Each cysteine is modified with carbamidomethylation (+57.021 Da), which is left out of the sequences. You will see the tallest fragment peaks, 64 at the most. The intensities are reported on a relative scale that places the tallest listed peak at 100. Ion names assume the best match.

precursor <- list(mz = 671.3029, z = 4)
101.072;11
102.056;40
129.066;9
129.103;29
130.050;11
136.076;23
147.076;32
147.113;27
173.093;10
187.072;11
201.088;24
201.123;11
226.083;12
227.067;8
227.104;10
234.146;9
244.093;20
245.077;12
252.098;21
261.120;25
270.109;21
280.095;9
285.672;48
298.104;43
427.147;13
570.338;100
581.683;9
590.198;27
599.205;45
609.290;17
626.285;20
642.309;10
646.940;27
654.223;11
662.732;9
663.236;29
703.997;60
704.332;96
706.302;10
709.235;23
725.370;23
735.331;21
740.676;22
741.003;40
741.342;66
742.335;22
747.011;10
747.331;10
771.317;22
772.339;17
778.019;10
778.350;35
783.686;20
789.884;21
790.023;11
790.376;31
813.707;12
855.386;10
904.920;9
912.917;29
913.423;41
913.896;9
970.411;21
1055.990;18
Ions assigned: 570.338 y5; 704.332 y19+++ iso1; 703.997 y19+++; 285.672 y5++; 298.104 b3-H2O; 913.423 y16++ iso1; 102.056 a1; 912.917 y16++; 725.370 y13++; 789.884 y14++; 427.147 b4-H2O; 245.077 b2; 101.072 imm Q; 227.067 b2-H2O
Putative peptide: EN[+0.9840]AEQGEVDMESHRNANAEPAVQR (confidence 75%); ENAEQGEVDMESHRN[+0.9840]ANAEPAVQR (confidence 5%); something else (confidence 20%)

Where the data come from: Sample: Homo sapiens. Conditions of this sample: material: colorectal tissue, microdissected cells (FFPE); clinical group: normal mucosa. Digestion was done with trypsin. Note that fragmentation was by HCD.